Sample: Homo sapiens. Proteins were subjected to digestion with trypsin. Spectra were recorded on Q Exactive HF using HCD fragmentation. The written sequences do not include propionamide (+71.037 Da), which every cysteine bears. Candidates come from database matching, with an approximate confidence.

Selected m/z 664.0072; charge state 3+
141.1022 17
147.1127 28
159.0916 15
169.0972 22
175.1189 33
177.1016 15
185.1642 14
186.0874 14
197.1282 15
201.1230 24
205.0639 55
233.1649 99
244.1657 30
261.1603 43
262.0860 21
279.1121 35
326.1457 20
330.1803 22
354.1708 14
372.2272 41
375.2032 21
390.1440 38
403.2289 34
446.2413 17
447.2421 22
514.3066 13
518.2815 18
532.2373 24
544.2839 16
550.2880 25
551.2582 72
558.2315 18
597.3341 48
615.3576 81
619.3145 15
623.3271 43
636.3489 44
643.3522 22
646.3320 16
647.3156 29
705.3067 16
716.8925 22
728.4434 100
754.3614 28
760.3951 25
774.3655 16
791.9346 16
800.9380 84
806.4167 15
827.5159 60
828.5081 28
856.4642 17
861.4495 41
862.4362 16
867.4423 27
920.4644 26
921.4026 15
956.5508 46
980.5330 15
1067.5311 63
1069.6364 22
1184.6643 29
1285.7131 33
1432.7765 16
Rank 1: M[+15.9949]GGQPAFTDLEVITNRPK
Estimated probability: 0.99
PTMs: oxidation on M1
Calculated mass: 1988.9990 Da
Precursor error: +0.4 ppm
Intensity explained: 39%
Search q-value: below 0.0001
Source protein: A-kinase anchor protein 9 (AKAP9, Q99996)
Position in protein: 3743-3760
Precursor neutral mass: 1989.000 Da
Ion assignments:
ion	m/z
y1	147.11
b2	205.06
y2	244.17
b3	262.09
b4-CH4SO	326.15
b4	390.14
y4	514.31
internal-PAFTD	532.24
b6	558.23
y5	615.36
b7	705.31
y12²⁺	716.89
y6	728.44
y14-H2O²⁺	791.93
y14²⁺	800.94
y7	827.52
y8	956.55
y9	1069.64
y10	1184.66
y11	1285.71
y12	1432.78